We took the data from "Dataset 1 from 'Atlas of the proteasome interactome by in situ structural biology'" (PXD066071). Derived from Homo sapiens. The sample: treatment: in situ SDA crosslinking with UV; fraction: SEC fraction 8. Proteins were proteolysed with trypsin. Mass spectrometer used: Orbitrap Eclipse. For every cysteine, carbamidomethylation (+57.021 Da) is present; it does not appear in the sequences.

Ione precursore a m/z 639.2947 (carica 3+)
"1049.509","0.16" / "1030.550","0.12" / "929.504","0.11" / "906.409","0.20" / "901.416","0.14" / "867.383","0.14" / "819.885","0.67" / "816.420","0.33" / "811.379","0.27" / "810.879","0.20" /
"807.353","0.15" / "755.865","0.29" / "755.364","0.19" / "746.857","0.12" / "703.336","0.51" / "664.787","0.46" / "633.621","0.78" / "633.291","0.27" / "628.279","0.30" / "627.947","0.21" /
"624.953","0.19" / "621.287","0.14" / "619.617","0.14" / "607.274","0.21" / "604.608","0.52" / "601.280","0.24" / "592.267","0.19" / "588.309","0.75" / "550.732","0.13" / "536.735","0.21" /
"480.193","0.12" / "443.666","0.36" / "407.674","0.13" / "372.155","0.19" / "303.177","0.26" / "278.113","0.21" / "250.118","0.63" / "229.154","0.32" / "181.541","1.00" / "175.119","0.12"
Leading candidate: NYENLVDTLLDGVEQR with a calcium ion in place of two protons (+37.947 Da); the site is not settled
P(correct): 0.90
Species: Homo sapiens
Explained peaks: y1+ (175.119), a2+ (250.118), b2+ (278.113), y2+ (303.177), y5+ (588.309), y10++ (592.267), y15+++ (601.280), precursor-H2O+++ (633.291), precursor-NH3+++ (633.621), y6+ (703.336), y13-NH3++ (746.857), y13++ (755.364), y13++ iso1 (755.865), y14-H2O++ (810.879), y14-NH3++ (811.379), y7+ (816.420), y14++ (819.885), y15++ (901.416), y8+ (929.504), y9+ (1030.550)